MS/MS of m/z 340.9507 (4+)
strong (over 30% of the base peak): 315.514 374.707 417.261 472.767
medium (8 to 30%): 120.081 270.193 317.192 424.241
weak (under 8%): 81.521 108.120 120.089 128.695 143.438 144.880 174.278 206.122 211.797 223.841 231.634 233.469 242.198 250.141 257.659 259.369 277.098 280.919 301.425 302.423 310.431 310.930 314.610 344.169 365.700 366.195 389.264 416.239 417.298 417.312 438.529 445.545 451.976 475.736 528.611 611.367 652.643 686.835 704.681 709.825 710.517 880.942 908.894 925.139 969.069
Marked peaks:
ion	m/z
imm(F)	120.08
y5³⁺	211.80
a2	242.20
y6³⁺	250.14
b4²⁺	257.66
b2	270.19
y8³⁺	315.51
y5²⁺	317.19
y6-H2O²⁺	365.70
y6-NH3²⁺	366.20
y6²⁺	374.71
a3	389.26
b3	417.26
y7²⁺	424.24
y8²⁺	472.77
Peptide candidates:
- RIFPVDKSRSR 99%
Elemental formula: C59H101N21O16 | Calculated mass: 1359.7735 Da | Mass error: +0.1 ppm | Bonds covered: 5 of 10 | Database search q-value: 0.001 | Protein: DDB1- and CUL4-associated factor 13 (DCAF13, Q9NV06) | Protein positions: 307-317 | Measured neutral mass: 1359.774 Da | Residues whose order the peaks leave open: R1-I2, K7-R11

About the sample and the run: Taxonomy: Homo sapiens. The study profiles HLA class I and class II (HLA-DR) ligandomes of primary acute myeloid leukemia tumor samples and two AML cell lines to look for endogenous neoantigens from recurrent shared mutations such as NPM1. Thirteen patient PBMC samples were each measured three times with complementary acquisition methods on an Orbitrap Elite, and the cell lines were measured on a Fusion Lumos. The sample: material: peripheral blood mononuclear cells; clinical group: acute myeloid leukemia; extract: HLA-bound peptides (immunoprecipitation). Digestion enzyme: none used. Fragmented using CID.